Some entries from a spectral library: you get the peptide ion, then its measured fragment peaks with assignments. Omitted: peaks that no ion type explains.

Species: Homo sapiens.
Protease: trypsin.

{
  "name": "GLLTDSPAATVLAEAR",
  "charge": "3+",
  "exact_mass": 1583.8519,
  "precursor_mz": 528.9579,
  "peaks": {"559.3203": [999, "y5"],"143.1176": [537, "a2"],"446.2372": [467, "y4"],"175.1190": [305, "y1"],"246.1563": [289, "y2"],"759.4356": [287, "y7"],"171.1127": [188, "b2"],"830.4719": [171, "y8"],"658.3884": [169, "y6"],"826.4360": [78, "b9"]}
}
Estimated confidence: very strong, 99%

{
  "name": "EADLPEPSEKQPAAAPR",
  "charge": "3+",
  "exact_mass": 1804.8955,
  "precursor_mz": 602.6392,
  "peaks": {"1151.6165": [999, "y11"],"582.3357": [502, "y6"],"1377.7104": [420, "y13"],"298.1033": [176, "b3-H2O"],"710.3948": [151, "y7"],"227.1027": [149, "internal PE"],"316.1134": [138, "b3"],"199.1079": [102, "internal PE-CO"],"173.0922": [98, "a2"],"570.2875": [87, "internal PSEKQ"],"175.1190": [87, "y1"],"1054.5609": [78, "y10"],"1134.5857": [71, "y11-NH3"],"632.3251": [70, "y12-NH3²⁺"],"183.0767": [69, "b2-H2O"],"442.2300": [66, "internal PSEK"],"838.4879": [57, "y8"],"414.2454": [50, "y4"],"1280.6555": [50, "y12"],"1605.8191": [44, "y15"],"631.8292": [43, "y12-H2O²⁺"],"314.1364": [35, "internal EPS"],"967.5369": [35, "y9"],"485.2841": [34, "y5"]}
}
Estimated confidence: very strong, 99%

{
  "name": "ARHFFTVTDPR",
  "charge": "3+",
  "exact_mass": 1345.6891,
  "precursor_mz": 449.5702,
  "peaks": {"272.1716": [999, "y2"],"742.3757": [270, "b6-H2O"],"175.1192": [193, "y1"],"631.3459": [187, "a5"],"512.2717": [186, "b4"],"365.2044": [152, "b3"],"760.3880": [148, "b6"],"659.3401": [137, "b5"],"173.1283": [73, "internal TV-CO"],"255.1452": [58, "y2-NH3"],"484.2783": [51, "a4"],"688.3608": [49, "y6"],"201.1233": [40, "internal TV"],"587.3118": [37, "y5"],"228.1447": [37, "b2"],"211.1180": [25, "b2-NH3"],"348.1769": [22, "b3-NH3"],"732.3934": [20, "a6"],"158.0933": [18, "y1-NH3"]}
}
Estimated confidence: very strong, 99%